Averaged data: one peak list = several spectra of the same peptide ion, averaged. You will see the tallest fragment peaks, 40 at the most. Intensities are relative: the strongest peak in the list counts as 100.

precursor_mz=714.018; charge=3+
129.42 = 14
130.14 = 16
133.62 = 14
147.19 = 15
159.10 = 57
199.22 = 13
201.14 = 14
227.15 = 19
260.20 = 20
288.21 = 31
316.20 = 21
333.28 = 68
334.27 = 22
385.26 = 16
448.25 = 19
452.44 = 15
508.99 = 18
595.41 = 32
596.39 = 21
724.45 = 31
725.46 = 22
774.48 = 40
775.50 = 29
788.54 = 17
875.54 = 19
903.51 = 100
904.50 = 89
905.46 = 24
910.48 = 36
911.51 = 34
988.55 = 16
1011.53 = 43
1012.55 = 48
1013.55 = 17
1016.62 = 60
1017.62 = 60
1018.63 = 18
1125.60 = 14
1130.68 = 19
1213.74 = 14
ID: DLRYPEELLTWEFDWK (prob. 99%)
Mods: none | Chemical formula: C102H142N22O29 | Calculated mass: 2139.0313 Da | Cleavages seen: 11 of 15
Peak labels:
130.14  y1-NH3
147.19  y1
159.10  imm(W)
201.14  a2
316.20  y2-NH3
333.28  y2
385.26  b3
448.25  y3
452.44  b7++
508.99  b8++
595.41  y4
724.45  y5
774.48  b6
875.54  a7
903.51  b7
910.48  y6
988.55  b15-H2O++ or a8
1011.53  y7
1016.62  b8
1213.74  b10-NH3

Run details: The sample is from Zea mays. The spectra were recorded with HCD fragmentation. Fragments were measured at unit resolution, so match them within 0.5 m/z.